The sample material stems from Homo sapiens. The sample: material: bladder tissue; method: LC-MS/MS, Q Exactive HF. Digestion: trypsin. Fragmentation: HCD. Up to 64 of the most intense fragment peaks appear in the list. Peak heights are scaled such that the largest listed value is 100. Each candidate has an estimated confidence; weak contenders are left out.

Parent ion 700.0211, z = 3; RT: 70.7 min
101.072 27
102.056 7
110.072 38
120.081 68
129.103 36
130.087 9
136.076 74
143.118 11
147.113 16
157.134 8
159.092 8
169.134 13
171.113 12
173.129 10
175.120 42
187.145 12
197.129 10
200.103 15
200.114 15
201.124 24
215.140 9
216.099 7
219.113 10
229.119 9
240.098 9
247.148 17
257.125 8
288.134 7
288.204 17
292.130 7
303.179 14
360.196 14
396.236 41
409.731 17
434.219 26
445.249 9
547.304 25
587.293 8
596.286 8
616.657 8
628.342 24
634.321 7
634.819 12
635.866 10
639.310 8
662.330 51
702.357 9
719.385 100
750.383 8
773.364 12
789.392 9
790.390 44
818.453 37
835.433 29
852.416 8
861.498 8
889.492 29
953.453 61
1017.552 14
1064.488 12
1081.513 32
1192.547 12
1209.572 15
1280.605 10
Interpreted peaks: {"y1 +R": 175.120, "y2 +Q": 303.179, "y3 +M": 434.219, "y4 +I": 547.304, "y5 +D": 662.330, "y6 +Q": 790.390, "y7 +Y": 953.453, "y8 +Q": 1081.513, "y9 +Q": 1209.572, "y10 +A": 1280.605, "b1 +[Carbamyl]-R": 200.114, "b3 +PV": 396.236, "b4 2+ +P": 247.148, "b6 +PE": 719.385, "b6 2+": 360.196, "b7 +V": 818.453, "b7 2+": 409.731, "b8 +A": 889.492, "b8 2+": 445.249, "b9 +Q": 1017.552, "y6-NH3": 773.364, "y8-NH3": 1064.488, "y9-NH3": 1192.547, "y9-H2O 2+": 596.286, "b6-NH3": 702.357, "a8": 861.498, "internal-VA-CO": 143.118, "internal-PV-CO": 169.134, "internal-VA": 171.113, "internal-PV": 197.129, "internal-AQ": 200.103, "internal-EV-CO": 201.124, "internal-EV": 229.119, "internal-QQ": 257.125, "internal-QY": 292.130, "immonium Q": 101.072, "immonium E": 102.056, "immonium Y": 136.076}
Putative peptide: [Carbamyl]-RPVPPEVAQQYQDIMQR
Certainty: 99%
Formula: C90H144N28O28S
Theoretical neutral mass: 2097.0426 Da
Mass error: -0.5 ppm
Share of listed intensity explained: 69%
Bond coverage: 14 of 16
Protein match: Coiled-coil and C2 domain-containing protein 1A (CC2D1A, Q6P1N0)
Protein positions: 870-886
Protein's organism: Homo sapiens
Measured neutral mass: 2097.041 Da
Order not shown by the fragments: P2-V3, P5-E6